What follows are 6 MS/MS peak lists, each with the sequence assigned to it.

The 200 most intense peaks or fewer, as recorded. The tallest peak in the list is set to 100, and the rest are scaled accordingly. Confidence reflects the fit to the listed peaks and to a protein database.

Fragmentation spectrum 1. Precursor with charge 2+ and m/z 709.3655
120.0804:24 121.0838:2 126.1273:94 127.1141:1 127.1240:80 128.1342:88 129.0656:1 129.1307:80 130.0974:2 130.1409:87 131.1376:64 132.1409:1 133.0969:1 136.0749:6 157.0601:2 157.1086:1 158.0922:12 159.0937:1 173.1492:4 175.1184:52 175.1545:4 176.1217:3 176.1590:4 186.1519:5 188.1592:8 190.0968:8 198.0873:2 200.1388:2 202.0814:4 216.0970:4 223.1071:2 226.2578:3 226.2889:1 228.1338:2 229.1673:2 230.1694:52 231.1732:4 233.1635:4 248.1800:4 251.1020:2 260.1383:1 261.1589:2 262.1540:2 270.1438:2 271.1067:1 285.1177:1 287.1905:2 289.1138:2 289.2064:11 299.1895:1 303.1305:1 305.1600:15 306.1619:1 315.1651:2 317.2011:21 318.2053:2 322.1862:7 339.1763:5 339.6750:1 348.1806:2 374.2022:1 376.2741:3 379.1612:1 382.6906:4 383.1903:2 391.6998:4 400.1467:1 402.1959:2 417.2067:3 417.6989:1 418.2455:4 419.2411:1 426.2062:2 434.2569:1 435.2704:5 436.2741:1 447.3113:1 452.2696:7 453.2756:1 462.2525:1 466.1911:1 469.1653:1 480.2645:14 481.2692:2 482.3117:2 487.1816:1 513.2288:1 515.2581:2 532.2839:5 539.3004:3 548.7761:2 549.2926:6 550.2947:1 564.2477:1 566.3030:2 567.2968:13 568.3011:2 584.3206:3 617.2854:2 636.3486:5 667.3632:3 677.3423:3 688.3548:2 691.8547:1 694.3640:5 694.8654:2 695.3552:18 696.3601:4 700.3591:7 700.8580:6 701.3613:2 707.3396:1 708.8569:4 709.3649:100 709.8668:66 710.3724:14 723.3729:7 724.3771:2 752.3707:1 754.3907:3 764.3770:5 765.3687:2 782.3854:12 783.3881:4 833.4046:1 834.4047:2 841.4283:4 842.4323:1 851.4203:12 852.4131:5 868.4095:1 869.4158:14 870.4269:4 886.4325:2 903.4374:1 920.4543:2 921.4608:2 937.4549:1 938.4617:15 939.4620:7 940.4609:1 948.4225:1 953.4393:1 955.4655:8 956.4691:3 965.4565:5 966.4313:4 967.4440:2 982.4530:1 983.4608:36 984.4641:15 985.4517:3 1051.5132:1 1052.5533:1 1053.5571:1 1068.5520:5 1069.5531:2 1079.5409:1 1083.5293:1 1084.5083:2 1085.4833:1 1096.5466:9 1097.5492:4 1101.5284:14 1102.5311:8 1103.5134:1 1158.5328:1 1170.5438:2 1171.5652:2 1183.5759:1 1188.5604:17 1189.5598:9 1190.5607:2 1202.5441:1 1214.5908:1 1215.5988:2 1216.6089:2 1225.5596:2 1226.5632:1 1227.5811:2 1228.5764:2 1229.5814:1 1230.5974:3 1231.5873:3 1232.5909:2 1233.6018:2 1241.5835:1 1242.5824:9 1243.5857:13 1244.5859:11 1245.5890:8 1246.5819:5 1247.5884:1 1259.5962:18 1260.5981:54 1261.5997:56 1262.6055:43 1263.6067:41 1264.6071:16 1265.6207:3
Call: [TMT6plex]-SYSQSSNLFR (very strong, 99%)
Monoisotopic mass: 1416.7200 Da
Mass error: -2.5 ppm
Backbone bonds with an ion: 9 of 9
Protein: Zinc finger protein 24 (ZNF24, P17028)
Location: 343-352
Annotation:
ion	m/z
Imm-F	120.08
Imm-F M+1	121.08
tag reporter	126.13
tag reporter	127.12
tag reporter	128.13
tag reporter	129.13
tag reporter	130.14
tag reporter	131.14
tag reporter M+1	132.14
Imm-Y	136.07
y1-H2O	157.11
y1-NH3	158.09
y1-NH3 M+1	159.09
y1	175.12
y1 M+1	176.12
internal SQ-H2O	198.09
internal NL-CO	200.14
internal SN	202.08
internal SQ	216.10
internal YS-CO	223.11
internal NL	228.13
cleaved tag	230.17
cleaved tag M+1	231.17
internal LF-CO	233.16
internal YS	251.10
internal LF	261.16
internal SQS-H2O	285.12
internal SSN	289.11
a1	289.21
internal SQS	303.13
y2-NH3	305.16
y2-NH3 M+1	306.16
internal SNL	315.17
b1	317.20
b1 M+1	318.21
y2	322.19
internal YSQ	379.16
internal SSNL	402.20
y3-NH3	418.25
y3	435.27
y3 M+1	436.27
a2	452.27
a2 M+1	453.28
b2-H2O	462.25
internal YSQS	466.19
b2	480.26
b2 M+1	481.27
y4-NH3	532.28
a3	539.30
b3	567.30
b3 M+1	568.30
y5	636.35
a4	667.36
b4-H2O	677.34
b4	695.36
b4 M+1	696.36
parent-H2O++	700.36
parent-H2O++ M+1	700.86
parent-H2O++ M+2	701.36
parent++	709.36
parent++ M+1	709.87
parent++ M+2	710.37
y6	723.37
y6 M+1	724.38
a5	754.39
b5-H2O	764.38
b5	782.39
b5 M+1	783.39
y7-NH3	834.40
a6	841.43
a6 M+1	842.43
b6	869.42
b6 M+1	870.43
y8-H2O	920.45
y8	938.46
y8 M+1	939.46
y8 M+2	940.46
a7	955.47
a7 M+1	956.47
b7-H2O	965.46
b7-NH3	966.43
b7	983.46
b7 M+1	984.46
a8	1068.55
a8 M+1	1069.55
y9-NH3	1084.51
b8	1096.55
b8 M+1	1097.55
y9	1101.53
y9 M+1	1102.53

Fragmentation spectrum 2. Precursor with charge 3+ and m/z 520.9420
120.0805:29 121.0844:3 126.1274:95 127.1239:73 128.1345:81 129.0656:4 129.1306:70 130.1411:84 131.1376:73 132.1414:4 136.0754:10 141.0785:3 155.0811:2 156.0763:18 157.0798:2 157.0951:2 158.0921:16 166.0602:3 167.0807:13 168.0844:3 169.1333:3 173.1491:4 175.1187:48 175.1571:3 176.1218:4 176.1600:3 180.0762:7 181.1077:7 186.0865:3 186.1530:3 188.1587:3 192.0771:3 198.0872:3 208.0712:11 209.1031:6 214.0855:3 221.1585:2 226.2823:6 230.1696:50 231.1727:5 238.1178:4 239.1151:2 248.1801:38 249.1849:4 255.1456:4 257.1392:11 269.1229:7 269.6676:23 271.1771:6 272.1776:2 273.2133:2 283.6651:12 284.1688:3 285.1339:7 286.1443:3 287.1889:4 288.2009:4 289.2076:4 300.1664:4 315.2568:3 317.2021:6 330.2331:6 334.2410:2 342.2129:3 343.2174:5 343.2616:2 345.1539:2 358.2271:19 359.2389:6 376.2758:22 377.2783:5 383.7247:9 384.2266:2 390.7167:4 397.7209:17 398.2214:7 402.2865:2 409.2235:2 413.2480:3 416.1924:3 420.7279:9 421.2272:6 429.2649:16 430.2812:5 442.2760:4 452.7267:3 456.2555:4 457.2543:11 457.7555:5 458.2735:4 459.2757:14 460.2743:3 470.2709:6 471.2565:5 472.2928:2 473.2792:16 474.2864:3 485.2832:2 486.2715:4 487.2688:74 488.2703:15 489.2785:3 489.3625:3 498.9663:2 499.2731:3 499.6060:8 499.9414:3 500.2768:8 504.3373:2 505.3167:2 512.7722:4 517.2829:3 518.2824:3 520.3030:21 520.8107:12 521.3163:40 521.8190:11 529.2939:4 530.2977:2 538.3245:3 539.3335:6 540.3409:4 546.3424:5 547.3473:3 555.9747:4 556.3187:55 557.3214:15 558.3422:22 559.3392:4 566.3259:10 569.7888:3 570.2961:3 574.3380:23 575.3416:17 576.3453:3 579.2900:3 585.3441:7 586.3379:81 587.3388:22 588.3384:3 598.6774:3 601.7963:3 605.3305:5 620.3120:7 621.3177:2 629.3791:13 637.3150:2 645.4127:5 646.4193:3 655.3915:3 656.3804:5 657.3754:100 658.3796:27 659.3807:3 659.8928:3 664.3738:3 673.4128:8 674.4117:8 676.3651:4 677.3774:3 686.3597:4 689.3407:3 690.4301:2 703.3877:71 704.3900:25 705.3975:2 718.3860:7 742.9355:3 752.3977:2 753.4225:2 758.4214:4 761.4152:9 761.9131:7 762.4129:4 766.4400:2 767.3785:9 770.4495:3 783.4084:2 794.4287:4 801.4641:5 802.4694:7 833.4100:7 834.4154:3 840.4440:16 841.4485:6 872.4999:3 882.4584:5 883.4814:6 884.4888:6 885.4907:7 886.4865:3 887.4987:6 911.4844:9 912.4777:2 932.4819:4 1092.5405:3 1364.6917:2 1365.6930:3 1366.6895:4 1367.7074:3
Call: [TMT6plex]-GAEVAHFM[Oxidation]NALR (very strong, 99%)
Monoisotopic mass: 1559.8081 Da
Mass error: -2.5 ppm
Backbone bonds with an ion: 11 of 11
Protein: 5'-nucleotidase (NT5E, P21589)
Location: 98-109
Annotation:
ion	m/z
Imm-F	120.08
Imm-F M+1	121.08
tag reporter	126.13
tag reporter	127.12
tag reporter	128.13
tag reporter	129.13
tag reporter	130.14
tag reporter	131.14
tag reporter M+1	132.14
y1-NH3	158.09
y1	175.12
y1 M+1	176.12
cleaved tag	230.17
cleaved tag M+1	231.17
y2-NH3	271.18
y2-NH3 M+1	272.18
b1	287.19
y2	288.20
a2	330.23
y3-NH3	342.21
b2	358.23
y3	359.24
b6++	397.72
b6++ M+1	398.22
y7-CH4SO++	420.73
y7-CH4SO++ M+1	421.23
y7++	452.73
y4-NH3	456.26
a3	459.28
b7++	471.26
y4	473.28
y4 M+1	474.29
b3	487.27
b3 M+1	488.27
b3 M+2	489.28
parent-CH4SO+++	499.61
parent-CH4SO+++ M+1	499.94
y5-CH4SO	556.32
y5-CH4SO M+1	557.32
a4	558.34
b4	586.34
b4 M+1	587.34
b4 M+2	588.34
b9++	601.80
y5	620.31
y5 M+1	621.32
a5	629.38
b10++	637.32
b5	657.38
b5 M+1	658.38
b5 M+2	659.38
y6-CH4SO	703.39
y6-CH4SO M+1	704.39
y6-CH4SO M+2	705.40
a6	766.44
y6	767.38
b6	794.43
y7-CH4SO	840.44
y7-CH4SO M+1	841.45
y8-CH4SO	911.48

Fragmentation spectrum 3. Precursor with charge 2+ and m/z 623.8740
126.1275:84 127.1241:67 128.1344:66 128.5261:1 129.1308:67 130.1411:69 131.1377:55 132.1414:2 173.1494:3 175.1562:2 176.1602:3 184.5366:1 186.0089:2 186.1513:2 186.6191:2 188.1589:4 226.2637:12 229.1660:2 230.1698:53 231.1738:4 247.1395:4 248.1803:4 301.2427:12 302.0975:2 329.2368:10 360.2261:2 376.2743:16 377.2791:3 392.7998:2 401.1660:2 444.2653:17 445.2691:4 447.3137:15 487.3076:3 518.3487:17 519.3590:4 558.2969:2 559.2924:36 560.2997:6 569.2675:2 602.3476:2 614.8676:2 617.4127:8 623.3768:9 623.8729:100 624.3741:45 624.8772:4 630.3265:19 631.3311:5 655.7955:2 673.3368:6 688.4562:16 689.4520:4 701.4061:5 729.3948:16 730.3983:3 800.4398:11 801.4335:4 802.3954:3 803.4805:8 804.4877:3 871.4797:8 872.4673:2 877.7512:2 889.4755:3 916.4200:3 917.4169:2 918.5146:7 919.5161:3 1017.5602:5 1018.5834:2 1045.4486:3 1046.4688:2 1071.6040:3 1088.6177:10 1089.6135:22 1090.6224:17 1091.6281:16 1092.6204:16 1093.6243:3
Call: [TMT6plex]-VDDAVAAK[TMT6plex] (very strong, 99%)
Monoisotopic mass: 1245.7334 Da
Mass error: +0.0 ppm
Backbone bonds with an ion: 7 of 7
Protein: Transmembrane protein 141 (TMEM141, Q96I45)
Location: 9-16
Annotation:
ion	m/z
tag reporter	126.13
tag reporter	127.12
tag reporter	128.13
tag reporter	129.13
tag reporter	130.14
tag reporter	131.14
tag reporter M+1	132.14
cleaved tag	230.17
cleaved tag M+1	231.17
a1	301.24
internal DDA	302.10
b1	329.24
y1	376.27
y1 M+1	377.28
internal DDAV	401.17
b2	444.27
b2 M+1	445.27
y2	447.31
y3	518.35
b3	559.29
b3 M+1	560.30
parent-H2O++	614.87
y4	617.41
parent++	623.87
parent++ M+1	624.37
parent++ M+2	624.88
b4	630.33
b4 M+1	631.33
y5	688.46
a5	701.41
b5	729.39
b5 M+1	730.40
b6	800.44
y6	803.48
y6 M+1	804.49
b7	871.48
y7	918.51
y7 M+1	919.52

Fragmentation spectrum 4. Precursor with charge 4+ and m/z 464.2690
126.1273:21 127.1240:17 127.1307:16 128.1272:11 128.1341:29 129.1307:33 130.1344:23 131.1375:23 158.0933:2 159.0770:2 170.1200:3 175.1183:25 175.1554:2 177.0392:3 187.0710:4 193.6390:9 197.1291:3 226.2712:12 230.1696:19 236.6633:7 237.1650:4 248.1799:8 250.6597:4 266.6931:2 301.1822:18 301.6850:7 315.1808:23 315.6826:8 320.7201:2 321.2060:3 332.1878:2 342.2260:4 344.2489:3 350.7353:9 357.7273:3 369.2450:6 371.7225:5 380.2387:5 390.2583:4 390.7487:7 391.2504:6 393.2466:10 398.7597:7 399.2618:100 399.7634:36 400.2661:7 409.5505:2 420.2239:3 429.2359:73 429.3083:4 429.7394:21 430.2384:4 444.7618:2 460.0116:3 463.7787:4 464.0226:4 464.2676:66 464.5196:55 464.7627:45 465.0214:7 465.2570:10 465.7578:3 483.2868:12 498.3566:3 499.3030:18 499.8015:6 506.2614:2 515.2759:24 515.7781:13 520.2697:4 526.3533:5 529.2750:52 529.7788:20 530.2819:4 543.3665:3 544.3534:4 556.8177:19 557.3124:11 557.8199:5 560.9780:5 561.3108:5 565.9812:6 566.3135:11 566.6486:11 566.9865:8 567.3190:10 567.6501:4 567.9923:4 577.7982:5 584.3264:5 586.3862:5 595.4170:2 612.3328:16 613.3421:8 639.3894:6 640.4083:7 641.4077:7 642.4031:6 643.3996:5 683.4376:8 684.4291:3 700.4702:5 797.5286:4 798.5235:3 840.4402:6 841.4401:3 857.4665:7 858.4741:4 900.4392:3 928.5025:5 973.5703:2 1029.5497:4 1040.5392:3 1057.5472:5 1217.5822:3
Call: [TMT6plex]-RNEIDAEPPAK[TMT6plex]R (very strong, 99%)
Monoisotopic mass: 1853.0525 Da
Mass error: -3.0 ppm
Backbone bonds with an ion: 10 of 11
Protein: Ribosome biogenesis protein BRX1 homolog (BRIX1, Q8TDN6)
Location: 21-32
Annotation:
ion	m/z
tag reporter	126.13
tag reporter	127.12
tag reporter	127.13
tag reporter	128.13
tag reporter	128.13
tag reporter	129.13
tag reporter	130.13
tag reporter	131.14
y1-NH3	158.09
internal DA-CO	159.08
y1	175.12
internal DA	187.07
b1++	193.64
cleaved tag	230.17
b2++	250.66
y2++	266.69
b3++	315.18
b3++ M+1	315.68
y4-NH3++	342.23
y4++	350.74
b4++	371.72
y5-NH3++	390.75
y5-NH3++ M+1	391.25
y5++	399.26
y5++ M+1	399.76
y5++ M+2	400.27
b5++	429.24
b5++ M+1	429.74
b5++ M+2	430.24
parent-NH3++++	460.01
parent++++	464.27
parent++++ M+1	464.52
b2-NH3	483.29
y7++	499.30
y7++ M+1	499.80
b7-H2O++	520.27
internal PAK[TMT6plex]	526.35
b7++	529.28
b7++ M+1	529.78
b7++ M+2	530.28
y8++	556.82
b8++	577.80
y3-NH3	586.39
b3-NH3	612.33
y4-NH3	683.44
y4	700.47
b5-NH3	840.44
b5-NH3 M+1	841.44
b5	857.47
b5 M+1	858.47
b6	928.50
a7	1029.55
b7	1057.55

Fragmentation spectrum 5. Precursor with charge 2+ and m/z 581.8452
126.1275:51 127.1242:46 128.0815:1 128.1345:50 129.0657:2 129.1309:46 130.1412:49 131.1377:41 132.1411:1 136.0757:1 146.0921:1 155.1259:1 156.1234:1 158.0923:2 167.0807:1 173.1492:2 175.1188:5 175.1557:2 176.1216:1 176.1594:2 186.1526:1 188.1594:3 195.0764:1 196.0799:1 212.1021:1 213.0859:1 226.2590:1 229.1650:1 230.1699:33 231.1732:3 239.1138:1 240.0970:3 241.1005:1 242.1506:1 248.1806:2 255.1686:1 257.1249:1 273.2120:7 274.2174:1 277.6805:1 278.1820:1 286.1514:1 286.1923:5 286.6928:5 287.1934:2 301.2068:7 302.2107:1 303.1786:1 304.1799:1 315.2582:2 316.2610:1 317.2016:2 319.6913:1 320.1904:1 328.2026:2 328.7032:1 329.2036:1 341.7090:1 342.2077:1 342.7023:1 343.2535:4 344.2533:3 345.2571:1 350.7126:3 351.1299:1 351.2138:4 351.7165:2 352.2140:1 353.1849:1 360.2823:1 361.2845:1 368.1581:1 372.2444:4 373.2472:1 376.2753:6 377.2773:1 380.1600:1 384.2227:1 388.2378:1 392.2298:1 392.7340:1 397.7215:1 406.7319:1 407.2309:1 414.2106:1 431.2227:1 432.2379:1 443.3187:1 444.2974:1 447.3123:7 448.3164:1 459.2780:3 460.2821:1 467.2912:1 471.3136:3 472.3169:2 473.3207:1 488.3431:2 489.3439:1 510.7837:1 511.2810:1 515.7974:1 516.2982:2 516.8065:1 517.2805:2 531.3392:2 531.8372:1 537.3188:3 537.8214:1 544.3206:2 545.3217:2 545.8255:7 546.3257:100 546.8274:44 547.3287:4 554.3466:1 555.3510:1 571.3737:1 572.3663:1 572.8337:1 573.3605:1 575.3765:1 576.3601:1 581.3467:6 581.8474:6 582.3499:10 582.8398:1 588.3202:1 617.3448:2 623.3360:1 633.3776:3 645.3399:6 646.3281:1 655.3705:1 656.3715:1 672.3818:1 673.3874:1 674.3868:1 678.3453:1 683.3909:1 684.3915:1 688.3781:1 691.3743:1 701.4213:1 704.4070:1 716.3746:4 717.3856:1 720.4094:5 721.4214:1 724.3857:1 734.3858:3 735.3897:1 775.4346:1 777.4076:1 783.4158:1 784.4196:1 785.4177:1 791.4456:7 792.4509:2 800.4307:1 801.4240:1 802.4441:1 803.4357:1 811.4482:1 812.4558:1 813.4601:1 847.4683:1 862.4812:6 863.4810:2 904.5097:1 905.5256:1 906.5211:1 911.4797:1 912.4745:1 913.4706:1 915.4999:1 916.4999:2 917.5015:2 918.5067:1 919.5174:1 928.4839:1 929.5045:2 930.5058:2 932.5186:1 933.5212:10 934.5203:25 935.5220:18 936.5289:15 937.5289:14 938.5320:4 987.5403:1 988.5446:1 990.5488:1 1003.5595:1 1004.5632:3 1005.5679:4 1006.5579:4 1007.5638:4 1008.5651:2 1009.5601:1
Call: [TMT6plex]-ASEAAGAK[TMT6plex] (strong, 90%)
Monoisotopic mass: 1161.6759 Da
Mass error: -0.1 ppm
Backbone bonds with an ion: 6 of 7
Annotation:
ion	m/z
tag reporter	126.13
tag reporter	127.12
tag reporter	128.13
tag reporter	129.13
tag reporter	130.14
tag reporter	131.14
tag reporter M+1	132.14
cleaved tag	230.17
cleaved tag M+1	231.17
a1	273.21
a1 M+1	274.22
b1	301.21
b1 M+1	302.21
y1	376.28
y1 M+1	377.28
b2	388.24
y2	447.31
y2 M+1	448.32
b3	517.28
parent-H2O++	572.83
parent++	581.85
b4	588.32
a6	688.38
b6	716.37
y7	862.48
y7 M+1	863.48

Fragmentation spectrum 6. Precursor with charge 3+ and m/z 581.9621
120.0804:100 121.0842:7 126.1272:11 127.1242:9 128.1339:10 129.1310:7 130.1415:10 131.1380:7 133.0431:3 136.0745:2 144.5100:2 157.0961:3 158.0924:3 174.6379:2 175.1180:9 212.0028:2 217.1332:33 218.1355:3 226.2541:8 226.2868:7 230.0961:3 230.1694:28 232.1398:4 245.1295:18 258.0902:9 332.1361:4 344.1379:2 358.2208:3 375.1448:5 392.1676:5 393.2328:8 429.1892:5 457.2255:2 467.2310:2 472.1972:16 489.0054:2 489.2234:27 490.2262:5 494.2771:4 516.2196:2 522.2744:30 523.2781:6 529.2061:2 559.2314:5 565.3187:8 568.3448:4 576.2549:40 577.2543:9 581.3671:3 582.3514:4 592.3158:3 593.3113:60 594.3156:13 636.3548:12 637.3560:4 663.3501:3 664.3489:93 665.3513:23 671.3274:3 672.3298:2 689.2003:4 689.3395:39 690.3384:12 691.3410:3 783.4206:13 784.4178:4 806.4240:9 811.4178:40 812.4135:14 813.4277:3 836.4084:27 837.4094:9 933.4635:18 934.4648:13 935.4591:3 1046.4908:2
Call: [TMT6plex]-YEAAFPFLSPC[Carbamidomethyl]GR (very strong, 99%)
Monoisotopic mass: 1742.8653 Da
Mass error: -0.5 ppm
Backbone bonds with an ion: 12 of 12
Protein: UPF0598 protein C8orf82 (C8orf82, Q6P1X6)
Location: 88-100
Annotation:
ion	m/z
Imm-F	120.08
Imm-F M+1	121.08
tag reporter	126.13
tag reporter	127.12
tag reporter	128.13
tag reporter	129.13
tag reporter	130.14
tag reporter	131.14
Imm-C(cam)	133.04
Imm-Y	136.07
y1-NH3	158.09
y1	175.12
internal FP-CO	217.13
internal FP-CO M+1	218.14
internal PC[Carbamidomethyl]-CO	230.10
cleaved tag	230.17
y2	232.14
internal FP	245.13
internal PC[Carbamidomethyl]	258.09
y3-NH3	375.14
y3	392.17
b1	393.23
y8++	467.23
y4-NH3	472.20
y4	489.22
y4 M+1	490.23
a2	494.28
b2	522.27
b2 M+1	523.28
y5-NH3	559.23
a3	565.32
y5	576.25
y5 M+1	577.25
b3	593.31
b3 M+1	594.32
a4	636.35
a4 M+1	637.36
b4	664.35
b4 M+1	665.35
y6-H2O	671.33
y6-H2O M+1	672.33
y6	689.34
y6 M+1	690.34
y6 M+2	691.34
a5	783.42
a5 M+1	784.42
b5	811.42
y7	836.41
y7 M+1	837.41
y8	933.46
y8 M+1	934.46

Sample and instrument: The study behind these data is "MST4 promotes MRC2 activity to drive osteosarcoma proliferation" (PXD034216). The sample was taken from Homo sapiens. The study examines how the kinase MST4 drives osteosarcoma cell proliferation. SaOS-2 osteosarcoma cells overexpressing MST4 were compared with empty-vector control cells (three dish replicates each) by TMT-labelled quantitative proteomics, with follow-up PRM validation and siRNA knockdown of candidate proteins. Sample conditions: strain: SaOS-2; material: osteosarcoma cells; tmt mix: MST4 overexpression and empty vector control, three replicates each. Enzymatic digestion was performed using trypsin. Spectra from Orbitrap Fusion, fragmentation method HCD.